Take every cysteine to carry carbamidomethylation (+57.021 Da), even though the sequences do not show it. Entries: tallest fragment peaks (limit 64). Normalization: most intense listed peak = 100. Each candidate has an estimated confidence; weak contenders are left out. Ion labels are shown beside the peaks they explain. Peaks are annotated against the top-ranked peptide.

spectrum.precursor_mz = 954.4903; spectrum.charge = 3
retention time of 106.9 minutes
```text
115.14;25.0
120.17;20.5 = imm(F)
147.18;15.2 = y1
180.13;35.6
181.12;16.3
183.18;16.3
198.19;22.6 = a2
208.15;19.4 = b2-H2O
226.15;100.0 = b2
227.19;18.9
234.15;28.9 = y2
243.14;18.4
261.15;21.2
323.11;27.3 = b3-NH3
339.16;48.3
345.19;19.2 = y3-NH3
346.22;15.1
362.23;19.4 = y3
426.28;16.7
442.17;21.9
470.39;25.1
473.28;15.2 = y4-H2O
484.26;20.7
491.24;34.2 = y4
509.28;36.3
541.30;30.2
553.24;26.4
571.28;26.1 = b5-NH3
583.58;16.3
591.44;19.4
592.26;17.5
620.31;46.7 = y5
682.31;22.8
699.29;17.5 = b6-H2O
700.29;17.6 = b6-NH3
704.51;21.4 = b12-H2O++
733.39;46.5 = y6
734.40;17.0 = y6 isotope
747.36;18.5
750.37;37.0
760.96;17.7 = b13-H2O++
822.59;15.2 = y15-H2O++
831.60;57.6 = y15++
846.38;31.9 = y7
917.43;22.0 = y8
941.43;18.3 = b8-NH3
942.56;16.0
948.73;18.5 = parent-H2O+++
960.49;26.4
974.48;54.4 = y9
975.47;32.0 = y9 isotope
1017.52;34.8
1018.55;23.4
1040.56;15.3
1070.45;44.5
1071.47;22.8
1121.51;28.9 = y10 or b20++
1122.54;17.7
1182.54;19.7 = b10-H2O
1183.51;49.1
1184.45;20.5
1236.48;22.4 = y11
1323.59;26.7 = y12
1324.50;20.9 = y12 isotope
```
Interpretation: QPNFTEKLELPQLSDFGALLEEQSK
Posterior probability: 99%
Modifications: none
Chemical formula: C128H201N31O43
Theoretical neutral mass: 2860.4495 Da
Precursor error: -0.1 ppm
Backbone bonds with an ion: 13 of 24
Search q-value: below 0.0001
Observed mass: 2860.449 Da

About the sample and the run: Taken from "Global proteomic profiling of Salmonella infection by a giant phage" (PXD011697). The biological source of the sample is Salmonella phage SPN3US. Recorded for this sample: material: cells; medium: M9CA medium with glucose. Digested with trypsin. Run on Orbitrap Fusion Lumos. Expect fragment mass errors of up to 0.5 m/z.